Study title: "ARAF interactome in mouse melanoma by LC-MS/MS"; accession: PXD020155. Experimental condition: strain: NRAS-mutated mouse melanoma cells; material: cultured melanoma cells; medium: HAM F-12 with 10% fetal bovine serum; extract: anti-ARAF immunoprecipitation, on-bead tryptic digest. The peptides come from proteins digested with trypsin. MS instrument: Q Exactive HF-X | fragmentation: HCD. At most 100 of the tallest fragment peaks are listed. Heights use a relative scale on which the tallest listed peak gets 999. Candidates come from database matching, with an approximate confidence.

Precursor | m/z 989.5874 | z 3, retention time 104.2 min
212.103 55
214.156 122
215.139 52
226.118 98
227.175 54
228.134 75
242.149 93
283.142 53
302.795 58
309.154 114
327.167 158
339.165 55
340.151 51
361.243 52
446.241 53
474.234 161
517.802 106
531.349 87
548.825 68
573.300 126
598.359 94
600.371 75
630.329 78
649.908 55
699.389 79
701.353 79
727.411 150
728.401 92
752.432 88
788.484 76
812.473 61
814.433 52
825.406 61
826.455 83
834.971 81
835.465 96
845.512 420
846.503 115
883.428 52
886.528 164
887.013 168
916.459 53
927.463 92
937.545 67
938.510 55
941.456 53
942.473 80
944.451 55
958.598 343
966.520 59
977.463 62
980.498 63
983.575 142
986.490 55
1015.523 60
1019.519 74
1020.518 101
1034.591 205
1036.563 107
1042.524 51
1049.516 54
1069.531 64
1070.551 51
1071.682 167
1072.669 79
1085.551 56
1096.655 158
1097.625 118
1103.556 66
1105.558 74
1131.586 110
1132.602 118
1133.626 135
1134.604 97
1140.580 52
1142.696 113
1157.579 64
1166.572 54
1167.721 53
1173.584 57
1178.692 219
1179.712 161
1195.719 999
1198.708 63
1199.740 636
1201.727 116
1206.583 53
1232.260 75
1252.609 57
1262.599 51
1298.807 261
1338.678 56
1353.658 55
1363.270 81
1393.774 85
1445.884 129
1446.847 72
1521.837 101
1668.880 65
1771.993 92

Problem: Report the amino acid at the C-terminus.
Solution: Lysine, K.

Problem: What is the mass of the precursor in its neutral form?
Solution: Taking the proton mass 1.00728 off the m/z and then multiplying by 3 gives 2965.740 Da.

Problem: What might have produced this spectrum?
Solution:
  QIDFPLRILVPTQFVGAIIGKEGLTIK | high, 99%

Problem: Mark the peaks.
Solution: 1195.72 b10 | 1199.74 y12 | 845.51 y8 | 958.60 y9 | 1298.81 y13 | 1178.69 b10-NH3 | 1071.68 y10 | 886.53 y17(2+) | 474.23 internal-PTQF | 1096.66 b9 | 327.17 internal-PTQ | 983.58 b8 | 1445.88 y14 | 573.30 internal-PTQFV | 214.16 a2 | 309.15 internal-PTQ-H2O | 1142.70 y11 | 835.47 b14(2+) M+1 | 598.36 b10(2+) | 242.15 b2 | 752.43 b13-H2O(2+) | 531.35 y5 | 826.46 b14-NH3(2+) | 834.97 b14(2+) | 630.33 internal-PTQFVG | 788.48 y7 | 600.37 y12(2+) | 228.13 internal-VGA | 1232.26 y23(2+) | 548.83 b9(2+) | 339.17 b3-H2O | 649.91 y13(2+) | 227.18 internal-IL | 1167.72 a10 | 361.24 y3 | 215.14 internal-LT | 340.15 b3-NH3

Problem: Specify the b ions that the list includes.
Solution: b2, b8, b9, b10 and b14.

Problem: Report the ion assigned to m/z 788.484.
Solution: mz=788.484; ion=y7; description=the last 7 residues (KEGLTIK), charge 1+